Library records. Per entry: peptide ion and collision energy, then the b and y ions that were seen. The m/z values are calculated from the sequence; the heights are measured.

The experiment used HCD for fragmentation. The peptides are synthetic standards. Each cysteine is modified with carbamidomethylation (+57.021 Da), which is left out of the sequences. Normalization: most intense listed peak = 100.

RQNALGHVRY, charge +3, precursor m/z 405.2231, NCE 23
182.081   4 = y1
200.109   4 = b3²⁺
235.627   30 = b4²⁺
285.167   4 = b2
287.658   39 = y4²⁺
292.169   5 = b5²⁺
316.169   36 = y5²⁺
320.680   3 = b6²⁺
338.182   9 = y2
372.711   12 = y6²⁺
389.209   21 = b7²⁺
399.210   82 = b3
408.230   2 = y7²⁺
437.251   33 = y3
438.744   3 = b8²⁺
470.247   100 = b4
516.794   2 = b9²⁺
529.281   2 = y9²⁺
574.310   20 = y4
583.331   17 = b5
631.331   94 = y5
640.353   26 = b6
744.415   10 = y6
815.452   1 = y7

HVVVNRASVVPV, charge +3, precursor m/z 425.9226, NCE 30
118.086   4 = y1
215.139   100 = y2
237.135   34 = b2
314.207   1 = y3
336.203   4 = b3
353.211   1 = b6²⁺
388.730   2 = b7²⁺
432.246   35 = b8²⁺
435.271   1 = b4
481.780   58 = b9²⁺
531.314   27 = b10²⁺
579.841   4 = b11²⁺
776.453   1 = b7
863.485   5 = b8
962.553   14 = b9

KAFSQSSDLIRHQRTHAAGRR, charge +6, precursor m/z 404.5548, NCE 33
175.119   100 = y1
194.624   4 = y3²⁺
200.139   13 = b2
230.143   4 = y4²⁺
265.662   8 = y5²⁺
281.653   11 = b5²⁺
334.191   7 = y6²⁺
347.208   30 = b3
351.532   6 = y9³⁺
384.715   10 = y7²⁺
388.242   5 = y3
397.219   22 = y10³⁺
434.240   18 = b4
449.252   6 = y11³⁺
459.279   3 = y4
486.947   14 = y12³⁺
500.264   7 = b13³⁺
524.642   16 = y13³⁺
526.795   6 = y9²⁺
530.316   5 = y5
552.297   4 = b14³⁺
562.298   9 = b5
562.984   32 = y14³⁺
591.995   26 = y15³⁺
595.324   8 = y10²⁺
621.005   5 = y16³⁺